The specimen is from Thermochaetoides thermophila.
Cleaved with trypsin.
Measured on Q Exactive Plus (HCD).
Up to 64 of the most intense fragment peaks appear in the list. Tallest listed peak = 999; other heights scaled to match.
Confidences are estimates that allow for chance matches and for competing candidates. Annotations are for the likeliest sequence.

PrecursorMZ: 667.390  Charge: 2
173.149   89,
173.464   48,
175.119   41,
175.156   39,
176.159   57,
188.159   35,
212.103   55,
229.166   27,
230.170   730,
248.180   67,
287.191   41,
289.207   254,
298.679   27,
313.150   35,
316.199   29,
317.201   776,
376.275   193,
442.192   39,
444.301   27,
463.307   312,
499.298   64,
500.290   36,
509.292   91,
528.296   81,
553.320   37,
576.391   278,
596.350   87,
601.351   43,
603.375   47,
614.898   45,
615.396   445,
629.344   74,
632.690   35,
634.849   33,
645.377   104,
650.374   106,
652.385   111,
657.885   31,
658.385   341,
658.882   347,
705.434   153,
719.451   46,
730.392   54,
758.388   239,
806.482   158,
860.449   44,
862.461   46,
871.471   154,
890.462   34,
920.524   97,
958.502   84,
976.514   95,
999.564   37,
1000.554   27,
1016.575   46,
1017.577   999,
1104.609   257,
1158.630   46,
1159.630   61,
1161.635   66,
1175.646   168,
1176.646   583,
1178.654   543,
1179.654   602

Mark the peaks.
212.103 int PN
230.170 tag ion
289.207 a1
313.150 int PNT
317.201 b1
376.275 y1
442.192 int PNTE
463.307 y2
500.290 y7-H2O++
509.292 y7++
528.296 b3
576.391 y3
601.351 a4
629.344 b4
658.385 p-H2O++
658.882 p-NH3++
705.434 y4
730.392 a5
758.388 b5
806.482 y5
871.471 b6
920.524 y6
958.502 b7
999.564 y7-H2O
1000.554 y7-NH3
1017.577 y7

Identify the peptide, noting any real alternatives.
[+229.1629]-SPNTELSK[+229.1629], probability 99%

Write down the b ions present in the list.
b1, b3, b4, b5, b6 and b7.